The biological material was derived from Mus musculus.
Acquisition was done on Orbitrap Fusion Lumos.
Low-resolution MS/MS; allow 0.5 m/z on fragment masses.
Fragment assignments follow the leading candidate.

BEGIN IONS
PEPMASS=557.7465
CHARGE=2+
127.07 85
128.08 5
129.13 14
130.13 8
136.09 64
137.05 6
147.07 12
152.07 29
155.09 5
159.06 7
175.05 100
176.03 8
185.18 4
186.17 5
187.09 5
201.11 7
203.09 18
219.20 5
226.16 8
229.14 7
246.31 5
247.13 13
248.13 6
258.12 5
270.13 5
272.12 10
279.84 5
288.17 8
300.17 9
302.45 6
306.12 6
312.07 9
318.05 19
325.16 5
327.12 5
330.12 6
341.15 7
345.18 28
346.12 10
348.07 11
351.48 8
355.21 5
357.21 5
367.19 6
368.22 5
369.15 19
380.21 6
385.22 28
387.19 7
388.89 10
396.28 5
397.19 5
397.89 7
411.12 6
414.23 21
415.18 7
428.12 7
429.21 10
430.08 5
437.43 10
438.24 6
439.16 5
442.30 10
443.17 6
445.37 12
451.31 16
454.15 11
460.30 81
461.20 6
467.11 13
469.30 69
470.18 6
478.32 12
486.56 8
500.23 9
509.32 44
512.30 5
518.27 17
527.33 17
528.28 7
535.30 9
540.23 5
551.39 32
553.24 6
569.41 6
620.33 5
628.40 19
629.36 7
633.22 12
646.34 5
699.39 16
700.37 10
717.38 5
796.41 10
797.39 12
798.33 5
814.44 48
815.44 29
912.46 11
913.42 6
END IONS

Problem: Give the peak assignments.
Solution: y1 +K 147.07; y3 +PT 345.18; y4 +S(+79.97) 512.30; y7 +ATL 797.39; y8 +D 912.46; b2 +AM 203.09; b3 +D 318.05; y1-H2O 129.13; y4-H3PO4 414.23; y5-H3PO4 527.33; y6-H3PO4 628.40; y7-H3PO4 699.39; y8-H3PO4 814.44; b2-H2O 185.18; b3-H2O 300.17; a2 175.05; y4-H3PO4 13C 415.18; y5-H3PO4 13C 528.28; y6-H3PO4 13C 629.36; y7 13C 798.33; y8-H3PO4 13C 815.44; y8 13C 913.42

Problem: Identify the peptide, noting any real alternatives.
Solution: AMDATLS(+79.97)PTK
Confidence in the match: 98%

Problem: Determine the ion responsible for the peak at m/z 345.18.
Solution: m/z: 345.18 | Ion: y3 | Description: the last 3 residues (PTK), charge 1+

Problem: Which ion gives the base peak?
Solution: The identity of the m/z 175.05 peak is a2: the first 2 residues (AM), charge 1+, minus CO.

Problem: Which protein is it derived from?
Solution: Microtubule-actin cross-linking factor 1, isoforms 1/2/3/4 (Macf1, Q9QXZ0), residues 4452 to 4461.